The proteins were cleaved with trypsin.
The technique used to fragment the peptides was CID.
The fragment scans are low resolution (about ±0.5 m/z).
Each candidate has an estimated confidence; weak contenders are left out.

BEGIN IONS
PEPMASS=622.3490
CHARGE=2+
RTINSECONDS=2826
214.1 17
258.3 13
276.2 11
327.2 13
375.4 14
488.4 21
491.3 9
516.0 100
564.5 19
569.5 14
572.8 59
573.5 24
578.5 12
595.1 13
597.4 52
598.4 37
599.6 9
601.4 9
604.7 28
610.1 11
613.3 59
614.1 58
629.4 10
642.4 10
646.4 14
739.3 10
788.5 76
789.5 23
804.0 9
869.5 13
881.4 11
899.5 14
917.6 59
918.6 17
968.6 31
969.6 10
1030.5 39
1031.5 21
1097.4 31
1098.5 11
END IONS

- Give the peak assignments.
  214.1,b2
258.3,y2-H2O
276.2,y2
327.2,b3
375.4,y3
488.4,y4
516.0,y9 2+
572.8,y10 2+
613.3,precursor-H2O 2+
788.5,y7
789.5,y7 iso1
869.5,b8
899.5,y8-H2O
917.6,y8
918.6,y8 iso1
968.6,b9
969.6,b9 iso1
1030.5,y9
1031.5,y9 iso1

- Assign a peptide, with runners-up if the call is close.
  VNLEGDKLVEK
Est. probability: 99%

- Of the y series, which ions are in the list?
  y2, y3, y4, y7, y8, y9 and y10.

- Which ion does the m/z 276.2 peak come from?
  What appears at m/z 276.2 is y2, namely the last 2 residues (EK), charge 1+.

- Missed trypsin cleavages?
  The count is 1, after K7.